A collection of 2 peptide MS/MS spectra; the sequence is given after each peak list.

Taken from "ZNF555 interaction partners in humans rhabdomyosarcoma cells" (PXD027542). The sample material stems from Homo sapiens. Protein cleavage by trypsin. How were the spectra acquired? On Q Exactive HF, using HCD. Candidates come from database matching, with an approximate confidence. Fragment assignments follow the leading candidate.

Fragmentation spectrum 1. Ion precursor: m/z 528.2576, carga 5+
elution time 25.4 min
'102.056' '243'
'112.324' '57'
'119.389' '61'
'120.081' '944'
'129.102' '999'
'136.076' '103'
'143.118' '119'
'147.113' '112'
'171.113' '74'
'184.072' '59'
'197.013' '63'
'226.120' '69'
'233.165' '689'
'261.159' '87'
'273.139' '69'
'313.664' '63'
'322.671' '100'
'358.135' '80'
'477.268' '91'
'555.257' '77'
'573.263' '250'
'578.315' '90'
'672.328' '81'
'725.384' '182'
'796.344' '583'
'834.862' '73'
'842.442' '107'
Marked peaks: 147.113 = y1, 477.268 = y4, 578.315 = y5, 725.384 = y6, 573.263 = b5, 672.328 = b6, 842.442 = b8, 129.102 = y1-H2O, 555.257 = b5-H2O, 358.135 = int. ENN, 102.056 = imm. E, 120.081 = imm. F
Best hit: ADRETVAVKPTENNEEEFTSKDK
ID confidence: highly likely
Bond coverage: 7 of 22

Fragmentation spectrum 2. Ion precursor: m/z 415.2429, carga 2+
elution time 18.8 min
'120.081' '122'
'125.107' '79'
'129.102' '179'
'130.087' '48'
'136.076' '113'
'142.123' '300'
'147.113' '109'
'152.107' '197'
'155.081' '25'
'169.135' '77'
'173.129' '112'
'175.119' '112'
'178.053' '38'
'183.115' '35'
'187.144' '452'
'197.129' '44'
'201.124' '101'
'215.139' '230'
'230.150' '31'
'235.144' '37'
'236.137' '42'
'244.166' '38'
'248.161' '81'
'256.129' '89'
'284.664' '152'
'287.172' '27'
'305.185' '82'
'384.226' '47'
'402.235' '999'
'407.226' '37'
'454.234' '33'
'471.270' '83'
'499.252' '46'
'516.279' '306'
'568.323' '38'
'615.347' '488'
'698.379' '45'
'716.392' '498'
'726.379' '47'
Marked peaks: 147.113 = y1, 248.161 = y2, 305.185 = y3, 402.235 = y4, 516.279 = y5, 615.347 = y6, 716.392 = y7, 215.139 = b2, 129.102 = y1-H2O, 130.087 = y1-NH3, 230.150 = y2-H2O, 287.172 = y3-H2O, 384.226 = y4-H2O, 499.252 = y5-NH3, 698.379 = y7-H2O, 197.129 = b2-H2O, 187.144 = a2, 155.081 = int. PG, 173.129 = int. TV-CO, 183.115 = int. TV-H2O, 201.124 = int. TV, 256.129 = int. PGT
Best hit: LTVNPGTK
ID confidence: almost certain
Bond coverage: 7 of 7